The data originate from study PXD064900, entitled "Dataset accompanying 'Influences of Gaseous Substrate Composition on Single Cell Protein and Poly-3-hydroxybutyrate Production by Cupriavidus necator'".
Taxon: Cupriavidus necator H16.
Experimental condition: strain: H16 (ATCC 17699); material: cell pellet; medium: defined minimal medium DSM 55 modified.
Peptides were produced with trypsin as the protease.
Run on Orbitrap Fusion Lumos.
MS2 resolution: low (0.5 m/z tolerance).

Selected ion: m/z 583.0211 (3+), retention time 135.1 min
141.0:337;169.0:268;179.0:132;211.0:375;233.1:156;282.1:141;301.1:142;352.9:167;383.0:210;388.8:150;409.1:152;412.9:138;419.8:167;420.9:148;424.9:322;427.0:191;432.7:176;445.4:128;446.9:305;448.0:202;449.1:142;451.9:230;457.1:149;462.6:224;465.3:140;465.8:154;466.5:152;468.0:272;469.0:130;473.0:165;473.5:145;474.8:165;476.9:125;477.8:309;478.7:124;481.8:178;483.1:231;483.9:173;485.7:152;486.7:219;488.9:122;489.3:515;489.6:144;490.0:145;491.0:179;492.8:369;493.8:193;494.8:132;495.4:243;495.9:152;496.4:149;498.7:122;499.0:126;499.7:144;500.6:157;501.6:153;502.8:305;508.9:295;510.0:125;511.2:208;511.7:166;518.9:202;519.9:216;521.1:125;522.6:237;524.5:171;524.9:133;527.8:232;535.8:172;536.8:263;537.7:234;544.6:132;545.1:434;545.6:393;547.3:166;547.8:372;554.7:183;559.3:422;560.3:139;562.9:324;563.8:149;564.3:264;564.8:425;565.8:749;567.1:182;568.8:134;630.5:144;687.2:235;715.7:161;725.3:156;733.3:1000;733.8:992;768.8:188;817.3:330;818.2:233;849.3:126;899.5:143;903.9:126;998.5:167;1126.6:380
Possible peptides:
1. IPAPELGAVVIKAALER: 0.99
Theoretical neutral mass: 1746.0404 Da | Explained intensity: 22% | Bond coverage: 9 of 16 | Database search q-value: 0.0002 | Precursor neutral mass: 1746.041 Da | Stretches of unproven order: P4-L6, G7-A8, V10-I11, A14-R17
Annotated peaks: y14^2 = 733.3, y14^3 = 489.3, y5 = 559.3, y16^3 = 545.6, y11 = 1126.6, b2 = 211.0, y16^2 = 817.3, b9^2 = 424.9, y6 = 687.2, y15^2 = 768.8, y9 = 998.5, b13^2 = 630.5, y9^2 = 499.7, y8 = 899.5, b3 = 282.1, y5 iso1 = 560.3